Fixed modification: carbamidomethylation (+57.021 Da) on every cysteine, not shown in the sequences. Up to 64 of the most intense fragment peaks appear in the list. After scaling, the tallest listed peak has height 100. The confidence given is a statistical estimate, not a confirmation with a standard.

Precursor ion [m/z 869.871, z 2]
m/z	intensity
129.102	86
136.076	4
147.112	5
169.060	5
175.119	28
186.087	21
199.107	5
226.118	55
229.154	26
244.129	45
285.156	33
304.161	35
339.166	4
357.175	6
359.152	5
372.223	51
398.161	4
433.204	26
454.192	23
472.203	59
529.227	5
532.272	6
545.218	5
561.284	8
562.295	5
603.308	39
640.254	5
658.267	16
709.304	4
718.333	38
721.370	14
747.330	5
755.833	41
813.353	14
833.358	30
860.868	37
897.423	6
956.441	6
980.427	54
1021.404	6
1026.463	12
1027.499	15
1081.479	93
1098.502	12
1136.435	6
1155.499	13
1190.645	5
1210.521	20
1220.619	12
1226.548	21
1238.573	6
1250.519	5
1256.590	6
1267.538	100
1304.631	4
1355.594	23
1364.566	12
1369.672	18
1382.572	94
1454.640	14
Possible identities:
- [+42.0106]-ADKDGETFDDAVEER, 0.99
Modifications: acetylation on the N-terminus
Molecular formula: C71H107N19O32
Calculated monoisotopic mass: 1737.7330 Da
Intensity explained: 63%
Cleavages seen: 14 of 14
Species: Nasonia vitripennis
Residues the ladder does not order: none
Annotation: 1267.538 y11, 1382.572 y12, 1081.479 y9, 472.203 b4, 980.427 y8, 244.129 int. DK, 755.833 y13++, 603.308 y5, 718.333 y6, 860.868 precursor-H2O++, 304.161 y2, 833.358 y7, 175.119 y1, 433.204 y3, 454.192 b4-H2O, 1210.521 y10, 658.267 b6, 813.353 y14++, 1364.566 y12-H2O, 532.272 y4, 1021.404 b9, 357.175 b3, 1136.435 b10, 1250.519 y11-NH3, 747.330 y13-NH3++, 529.227 b5, 359.152 int. DKD, 640.254 b6-H2O, 339.166 b3-H2O

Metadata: The sample material stems from Nasonia vitripennis. Digestion protease: trypsin. Spectra were acquired on Q Exactive HF.